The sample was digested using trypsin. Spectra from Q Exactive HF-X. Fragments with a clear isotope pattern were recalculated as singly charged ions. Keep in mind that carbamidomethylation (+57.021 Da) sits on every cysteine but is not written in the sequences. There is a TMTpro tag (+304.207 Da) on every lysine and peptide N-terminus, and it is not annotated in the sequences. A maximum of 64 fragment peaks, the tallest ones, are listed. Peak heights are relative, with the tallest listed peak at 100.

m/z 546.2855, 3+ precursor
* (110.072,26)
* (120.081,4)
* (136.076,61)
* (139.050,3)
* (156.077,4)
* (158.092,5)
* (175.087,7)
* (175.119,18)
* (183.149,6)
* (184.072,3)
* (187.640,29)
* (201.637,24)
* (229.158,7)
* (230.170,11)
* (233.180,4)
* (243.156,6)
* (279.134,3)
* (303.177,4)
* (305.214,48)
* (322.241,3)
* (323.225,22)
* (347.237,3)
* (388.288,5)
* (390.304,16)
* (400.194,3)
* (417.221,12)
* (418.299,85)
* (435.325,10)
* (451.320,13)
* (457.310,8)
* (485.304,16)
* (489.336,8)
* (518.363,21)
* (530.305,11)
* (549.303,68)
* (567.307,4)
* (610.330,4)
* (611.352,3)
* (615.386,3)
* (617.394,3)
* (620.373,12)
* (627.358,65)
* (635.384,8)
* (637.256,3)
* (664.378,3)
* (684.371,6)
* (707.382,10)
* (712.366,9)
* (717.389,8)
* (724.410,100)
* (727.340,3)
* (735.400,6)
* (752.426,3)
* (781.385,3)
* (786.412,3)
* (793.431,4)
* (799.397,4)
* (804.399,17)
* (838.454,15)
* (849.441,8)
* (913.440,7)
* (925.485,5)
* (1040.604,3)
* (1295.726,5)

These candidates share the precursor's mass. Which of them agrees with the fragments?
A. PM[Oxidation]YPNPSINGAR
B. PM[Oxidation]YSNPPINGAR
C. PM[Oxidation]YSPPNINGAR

The answer is B, PM[Oxidation]YSNPPINGAR. How many b and y ions does each candidate match? 7 for A, 12 for B and 9 for C.

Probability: 0.90
Close rivals: P[Oxidation]MYSNPPINGAR, probability 0.10
Fragment ions for the leading candidate: {"136.08": "imm(Y)", "158.09": "y(1)-NH3", "175.12": "y(1)", "303.18": "y(3)", "305.21": "whole tag", "400.19": "y(4)-NH3", "417.22": "y(4)", "485.30": "b(2)-CH4SO", "530.31": "y(5)", "549.30": "b(2)", "610.33": "y(6)-NH3", "627.36": "y(6)", "684.37": "a(3)", "707.38": "y(7)-NH3", "712.37": "b(3)", "724.41": "y(7)", "735.40": "b(4)-CH4SO", "781.39": "b(4)-H2O", "799.40": "b(4)", "838.45": "y(8)", "849.44": "b(5)-CH4SO", "913.44": "b(5)", "925.49": "y(9)"}